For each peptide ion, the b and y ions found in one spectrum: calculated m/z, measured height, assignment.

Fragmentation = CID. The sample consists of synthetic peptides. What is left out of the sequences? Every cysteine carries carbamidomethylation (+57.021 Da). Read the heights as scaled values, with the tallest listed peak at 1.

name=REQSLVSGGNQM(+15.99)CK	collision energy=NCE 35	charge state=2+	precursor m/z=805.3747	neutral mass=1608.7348
mz:286.151 ab:0.03 (b(2)+)
mz:307.143 ab:0.09 (y(2)+)
mz:414.210 ab:0.05 (b(3)+)
mz:429.227 ab:0.01 (b(8)++)
mz:454.179 ab:0.06 (y(3)+)
mz:457.738 ab:0.01 (b(9)++)
mz:501.242 ab:0.10 (b(4)+)
mz:514.760 ab:0.01 (b(10)++)
mz:555.258 ab:0.01 (y(10)++)
mz:578.789 ab:0.05 (b(11)++)
mz:582.237 ab:0.03 (y(4)+)
mz:614.326 ab:0.22 (b(5)+)
mz:652.307 ab:0.04 (b(12)++)
mz:696.280 ab:0.10 (y(5)+)
mz:713.394 ab:1.00 (b(6)+)
mz:727.324 ab:0.01 (y(13)++)
mz:732.322 ab:0.03 (b(13)++)
mz:753.302 ab:0.06 (y(6)+)
mz:800.426 ab:0.02 (b(7)+)
mz:810.323 ab:0.02 (y(7)+)
mz:857.448 ab:0.12 (b(8)+)
mz:897.355 ab:0.53 (y(8)+)
mz:914.469 ab:0.09 (b(9)+)
mz:996.424 ab:0.13 (y(9)+)
mz:1028.512 ab:0.16 (b(10)+)
mz:1109.508 ab:0.03 (y(10)+)
mz:1156.571 ab:0.23 (b(11)+)
mz:1196.540 ab:0.05 (y(11)+)
mz:1303.606 ab:0.13 (b(12)+)
mz:1324.598 ab:0.03 (y(12)+)
mz:1453.641 ab:0.02 (y(13)+)
mz:1463.637 ab:0.03 (b(13)+)

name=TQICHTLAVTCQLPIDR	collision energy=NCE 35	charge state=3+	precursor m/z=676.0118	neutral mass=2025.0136
mz:202.119 ab:0.01 (y(3)++)
mz:230.114 ab:0.02 (b(2)+)
mz:250.645 ab:0.01 (y(4)++)
mz:290.146 ab:0.03 (y(2)+)
mz:307.187 ab:0.01 (y(5)++)
mz:343.198 ab:0.01 (b(3)+)
mz:371.171 ab:0.02 (b(6)++)
mz:371.216 ab:0.02 (y(6)++)
mz:403.230 ab:0.02 (y(3)+)
mz:427.713 ab:0.02 (b(7)++)
mz:451.232 ab:0.09 (y(7)++)
mz:463.232 ab:0.08 (b(8)++)
mz:500.283 ab:0.93 (y(4)+)
mz:501.755 ab:0.35 (y(8)++)
mz:503.228 ab:0.07 (b(4)+)
mz:512.766 ab:0.22 (b(9)++)
mz:551.290 ab:0.08 (y(9)++)
mz:563.290 ab:0.19 (b(10)++)
mz:613.367 ab:0.29 (y(5)+)
mz:640.287 ab:0.06 (b(5)+)
mz:643.305 ab:0.13 (b(11)++)
mz:643.350 ab:0.13 (y(11)++)
mz:707.334 ab:0.27 (b(12)++)
mz:741.335 ab:0.23 (b(6)+)
mz:741.425 ab:0.23 (y(6)+)
mz:762.404 ab:0.02 (y(13)++)
mz:763.876 ab:1.00 (b(13)++)
mz:812.403 ab:0.02 (b(14)++)
mz:842.419 ab:0.04 (y(14)++)
mz:854.419 ab:0.04 (b(7)+)
mz:868.945 ab:0.08 (b(15)++)
mz:898.961 ab:0.05 (y(15)++)
mz:901.456 ab:0.17 (y(7)+)
mz:925.456 ab:0.17 (b(8)+)
mz:926.458 ab:0.18 (b(16)++)
mz:1002.504 ab:0.19 (y(8)+)
mz:1024.524 ab:0.27 (b(9)+)
mz:1101.572 ab:0.02 (y(9)+)
mz:1125.572 ab:0.05 (b(10)+)
mz:1172.609 ab:0.01 (y(10)+)
mz:1285.603 ab:0.01 (b(11)+)
mz:1285.693 ab:0.01 (y(11)+)
mz:1413.661 ab:0.01 (b(12)+)
mz:1526.745 ab:0.01 (b(13)+)
mz:1683.831 ab:0.01 (y(14)+)

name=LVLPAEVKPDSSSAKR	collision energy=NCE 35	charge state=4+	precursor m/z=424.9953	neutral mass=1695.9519
mz:175.119 ab:0.01 (y(1)+)
mz:183.443 ab:0.01 (y(5)+++)
mz:187.629 ab:0.01 (y(3)++)
mz:213.160 ab:0.28 (b(2)+)
mz:231.145 ab:0.01 (y(4)++)
mz:250.796 ab:0.01 (y(7)+++)
mz:274.661 ab:0.01 (y(5)++)
mz:283.147 ab:0.01 (y(8)+++)
mz:303.214 ab:0.01 (y(2)+)
mz:318.177 ab:0.05 (y(6)++)
mz:325.845 ab:0.01 (y(9)+++)
mz:326.244 ab:0.04 (b(3)+)
mz:358.868 ab:0.06 (y(10)+++)
mz:374.251 ab:0.01 (y(3)+)
mz:375.691 ab:0.01 (y(7)++)
mz:401.882 ab:0.01 (y(11)+++)
mz:425.561 ab:0.01 (y(12)+++)
mz:425.773 ab:0.01 (b(8)++)
mz:457.912 ab:1.00 (y(13)+++)
mz:461.283 ab:0.01 (y(4)+)
mz:488.265 ab:0.01 (y(9)++)
mz:495.607 ab:0.02 (y(14)+++)
mz:508.287 ab:0.01 (b(15)+++)
mz:528.630 ab:0.19 (y(15)+++)
mz:531.813 ab:0.02 (b(10)++)
mz:537.799 ab:0.01 (y(10)++)
mz:548.315 ab:0.01 (y(5)+)
mz:602.320 ab:0.01 (y(11)++)
mz:618.845 ab:0.01 (b(12)++)
mz:623.376 ab:0.01 (b(6)+)
mz:635.347 ab:0.01 (y(6)+)
mz:637.839 ab:0.06 (y(12)++)
mz:662.361 ab:0.01 (b(13)++)
mz:686.365 ab:0.07 (y(13)++)
mz:722.445 ab:0.01 (b(7)+)
mz:742.907 ab:0.01 (y(14)++)
mz:750.374 ab:0.01 (y(7)+)
mz:792.441 ab:0.01 (y(15)++)
mz:847.427 ab:0.01 (y(8)+)
mz:850.540 ab:0.01 (b(8)+)
mz:975.522 ab:0.01 (y(9)+)

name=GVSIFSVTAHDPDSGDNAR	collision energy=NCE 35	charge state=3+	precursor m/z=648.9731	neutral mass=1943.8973
mz:244.129 ab:0.02 (b(3)+)
mz:246.156 ab:0.01 (y(2)+)
mz:310.143 ab:0.01 (y(6)++)
mz:357.213 ab:0.05 (b(4)+)
mz:360.199 ab:0.01 (y(3)+)
mz:416.183 ab:0.10 (y(8)++)
mz:473.697 ab:0.04 (y(9)++)
mz:475.226 ab:0.03 (y(4)+)
mz:500.267 ab:0.01 (b(10)++)
mz:504.282 ab:0.05 (b(5)+)
mz:532.247 ab:0.05 (y(5)+)
mz:542.226 ab:0.08 (y(10)++)
mz:557.780 ab:0.05 (b(11)++)
mz:577.745 ab:0.14 (y(11)++)
mz:591.314 ab:0.14 (b(6)+)
mz:606.306 ab:0.01 (b(12)++)
mz:619.279 ab:0.07 (y(6)+)
mz:628.269 ab:0.16 (y(12)++)
mz:663.820 ab:0.04 (b(13)++)
mz:677.803 ab:0.13 (y(13)++)
mz:690.382 ab:0.03 (b(7)+)
mz:721.319 ab:0.39 (y(14)++)
mz:734.306 ab:0.02 (y(7)+)
mz:791.430 ab:0.03 (b(8)+)
mz:793.360 ab:0.02 (b(16)++)
mz:794.853 ab:1.00 (y(15)++)
mz:831.359 ab:0.04 (y(8)+)
mz:851.395 ab:0.17 (y(16)++)
mz:862.467 ab:0.02 (b(9)+)
mz:885.900 ab:0.07 (b(18)++)
mz:894.911 ab:0.86 (y(17)++)
mz:946.386 ab:0.02 (y(9)+)
mz:999.526 ab:0.02 (b(10)+)
mz:1083.445 ab:0.01 (y(10)+)
mz:1114.553 ab:0.02 (b(11)+)
mz:1255.530 ab:0.01 (y(12)+)
mz:1701.783 ab:0.01 (y(16)+)

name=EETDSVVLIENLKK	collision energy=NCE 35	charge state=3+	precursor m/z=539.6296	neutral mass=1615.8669
mz:259.092 ab:0.01 (b(2)+)
mz:275.208 ab:0.01 (y(2)+)
mz:316.192 ab:0.04 (y(5)++)
mz:360.140 ab:0.01 (b(3)+)
mz:372.734 ab:0.02 (y(6)++)
mz:388.292 ab:0.01 (y(3)+)
mz:429.276 ab:0.05 (y(7)++)
mz:475.167 ab:0.01 (b(4)+)
mz:478.811 ab:0.10 (y(8)++)
mz:502.335 ab:0.01 (y(4)+)
mz:528.345 ab:0.50 (y(9)++)
mz:571.861 ab:0.15 (y(10)++)
mz:629.374 ab:0.52 (y(11)++)
mz:631.377 ab:0.01 (y(5)+)
mz:661.268 ab:0.01 (b(6)+)
mz:679.898 ab:1.00 (y(12)++)
mz:760.336 ab:0.01 (b(7)+)
mz:857.545 ab:0.01 (y(7)+)
mz:873.420 ab:0.01 (b(8)+)
mz:1342.674 ab:0.01 (b(12)+)
mz:1358.789 ab:0.01 (y(12)+)

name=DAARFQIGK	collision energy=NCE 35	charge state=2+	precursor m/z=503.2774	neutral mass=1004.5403
mz:147.113 ab:0.02 (y(1)+)
mz:187.071 ab:0.05 (b(2)+)
mz:204.134 ab:0.18 (y(2)+)
mz:207.608 ab:0.01 (b(4)++)
mz:223.142 ab:0.01 (y(4)++)
mz:258.108 ab:0.01 (b(3)+)
mz:281.143 ab:0.01 (b(5)++)
mz:317.218 ab:0.12 (y(3)+)
mz:345.172 ab:0.03 (b(6)++)
mz:374.727 ab:0.02 (y(6)++)
mz:401.714 ab:0.02 (b(7)++)
mz:410.245 ab:0.09 (y(7)++)
mz:414.210 ab:0.06 (b(4)+)
mz:430.225 ab:0.01 (b(8)++)
mz:445.277 ab:0.01 (y(4)+)
mz:445.764 ab:1.00 (y(8)++)
mz:561.278 ab:0.03 (b(5)+)
mz:592.345 ab:0.06 (y(5)+)
mz:689.337 ab:0.27 (b(6)+)
mz:748.446 ab:0.02 (y(6)+)
mz:802.421 ab:0.40 (b(7)+)
mz:819.484 ab:0.04 (y(7)+)
mz:859.442 ab:0.23 (b(8)+)
mz:890.521 ab:0.01 (y(8)+)

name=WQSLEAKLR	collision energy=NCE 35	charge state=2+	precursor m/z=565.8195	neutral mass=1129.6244
mz:175.119 ab:0.02 (y(1)+)
mz:244.171 ab:0.01 (y(4)++)
mz:288.203 ab:0.05 (y(2)+)
mz:315.145 ab:0.16 (b(2)+)
mz:365.235 ab:0.01 (y(6)++)
mz:402.177 ab:0.03 (b(3)+)
mz:408.751 ab:0.05 (y(7)++)
mz:416.298 ab:0.03 (y(3)+)
mz:422.222 ab:0.01 (b(7)++)
mz:472.780 ab:0.07 (y(8)++)
mz:487.335 ab:0.14 (y(4)+)
mz:515.261 ab:0.01 (b(4)+)
mz:616.378 ab:0.14 (y(5)+)
mz:644.304 ab:0.02 (b(5)+)
mz:715.341 ab:0.01 (b(6)+)
mz:729.462 ab:0.12 (y(6)+)
mz:816.494 ab:1.00 (y(7)+)
mz:843.436 ab:0.01 (b(7)+)
mz:944.552 ab:0.05 (y(8)+)
mz:956.520 ab:0.05 (b(8)+)

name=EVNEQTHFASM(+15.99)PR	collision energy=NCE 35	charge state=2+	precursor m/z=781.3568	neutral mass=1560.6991
mz:229.118 ab:0.01 (b(2)+)
mz:272.172 ab:0.24 (y(2)+)
mz:343.161 ab:0.04 (b(3)+)
mz:419.207 ab:0.15 (y(3)+)
mz:431.205 ab:0.03 (y(7)++)
mz:472.204 ab:0.11 (b(4)+)
mz:481.729 ab:0.03 (y(8)++)
mz:493.222 ab:0.01 (b(8)++)
mz:506.239 ab:0.41 (y(4)+)
mz:545.759 ab:0.04 (y(9)++)
mz:572.257 ab:0.02 (b(10)++)
mz:577.276 ab:0.86 (y(5)+)
mz:600.262 ab:0.06 (b(5)+)
mz:610.280 ab:0.20 (y(10)++)
mz:645.775 ab:0.01 (b(11)++)
mz:667.301 ab:0.91 (y(11)++)
mz:694.301 ab:0.01 (b(12)++)
mz:701.310 ab:0.13 (b(6)+)
mz:716.836 ab:0.29 (y(12)++)
mz:724.345 ab:1.00 (y(6)+)
mz:838.369 ab:0.33 (b(7)+)
mz:861.404 ab:0.93 (y(7)+)
mz:962.451 ab:0.83 (y(8)+)
mz:985.437 ab:0.50 (b(8)+)
mz:1056.474 ab:0.38 (b(9)+)
mz:1090.510 ab:0.34 (y(9)+)
mz:1143.506 ab:0.15 (b(10)+)
mz:1219.552 ab:0.11 (y(10)+)
mz:1290.542 ab:0.22 (b(11)+)
mz:1333.595 ab:0.07 (y(11)+)
mz:1387.595 ab:0.02 (b(12)+)
mz:1432.664 ab:0.01 (y(12)+)

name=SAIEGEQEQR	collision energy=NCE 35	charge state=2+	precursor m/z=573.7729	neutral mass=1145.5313
mz:175.119 ab:0.04 (y(1)+)
mz:272.160 ab:0.17 (b(3)+)
mz:303.178 ab:0.11 (y(2)+)
mz:345.164 ab:0.01 (y(5)++)
mz:401.203 ab:0.25 (b(4)+)
mz:432.220 ab:0.16 (y(3)+)
mz:438.196 ab:0.09 (y(7)++)
mz:458.225 ab:0.04 (b(5)+)
mz:494.738 ab:1.00 (y(8)++)
mz:530.257 ab:0.03 (y(9)++)
mz:560.279 ab:0.22 (y(4)+)
mz:587.267 ab:0.05 (b(6)+)
mz:689.321 ab:0.12 (y(5)+)
mz:715.326 ab:0.09 (b(7)+)
mz:746.343 ab:0.90 (y(6)+)
mz:844.368 ab:0.11 (b(8)+)
mz:875.385 ab:0.63 (y(7)+)
mz:972.427 ab:0.13 (b(9)+)
mz:988.469 ab:0.07 (y(8)+)

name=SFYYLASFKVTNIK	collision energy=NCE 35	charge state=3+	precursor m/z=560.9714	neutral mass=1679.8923
mz:235.108 ab:0.14 (b(2)+)
mz:238.147 ab:0.01 (y(4)++)
mz:260.197 ab:0.01 (y(2)+)
mz:351.729 ab:0.01 (y(6)++)
mz:374.240 ab:0.01 (y(3)+)
mz:398.171 ab:0.05 (b(3)+)
mz:425.263 ab:0.01 (y(7)++)
mz:468.779 ab:0.03 (y(8)++)
mz:475.287 ab:0.01 (y(4)+)
mz:504.298 ab:0.05 (y(9)++)
mz:554.279 ab:0.01 (b(9)++)
mz:561.234 ab:0.01 (b(4)+)
mz:574.356 ab:0.02 (y(5)+)
mz:603.813 ab:0.01 (b(10)++)
mz:642.372 ab:0.17 (y(11)++)
mz:674.318 ab:0.01 (b(5)+)
mz:702.451 ab:0.01 (y(6)+)
mz:711.359 ab:0.01 (b(12)++)
mz:723.903 ab:1.00 (y(12)++)
mz:745.356 ab:0.01 (b(6)+)
mz:767.901 ab:0.01 (b(13)++)
mz:797.437 ab:0.03 (y(13)++)
mz:832.388 ab:0.01 (b(7)+)
mz:849.519 ab:0.01 (y(7)+)
mz:936.551 ab:0.01 (y(8)+)
mz:979.456 ab:0.01 (b(8)+)
mz:1007.588 ab:0.01 (y(9)+)
mz:1107.551 ab:0.01 (b(9)+)
mz:1120.672 ab:0.01 (y(10)+)
mz:1206.619 ab:0.01 (b(10)+)
mz:1307.667 ab:0.01 (b(11)+)

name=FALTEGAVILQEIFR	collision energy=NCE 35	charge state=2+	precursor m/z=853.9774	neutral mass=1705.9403
mz:322.187 ab:0.24 (y(2)+)
mz:433.245 ab:0.10 (b(4)+)
mz:435.271 ab:0.13 (y(3)+)
mz:562.287 ab:0.10 (b(5)+)
mz:564.314 ab:0.38 (y(4)+)
mz:573.338 ab:0.05 (y(10)++)
mz:619.309 ab:0.08 (b(6)+)
mz:637.859 ab:0.07 (y(11)++)
mz:688.383 ab:0.41 (y(12)++)
mz:690.346 ab:0.15 (b(7)+)
mz:692.373 ab:0.83 (y(5)+)
mz:744.925 ab:0.24 (y(13)++)
mz:780.443 ab:0.08 (y(14)++)
mz:789.414 ab:0.36 (b(8)+)
mz:805.457 ab:1.00 (y(6)+)
mz:902.498 ab:0.39 (b(9)+)
mz:918.541 ab:0.93 (y(7)+)
mz:1015.582 ab:0.23 (b(10)+)
mz:1017.609 ab:0.65 (y(8)+)
mz:1088.646 ab:0.17 (y(9)+)
mz:1143.641 ab:0.17 (b(11)+)
mz:1145.668 ab:0.80 (y(10)+)
mz:1272.683 ab:0.10 (b(12)+)
mz:1274.710 ab:0.16 (y(11)+)
mz:1375.758 ab:0.13 (y(12)+)
mz:1385.767 ab:0.27 (b(13)+)
mz:1532.836 ab:0.03 (b(14)+)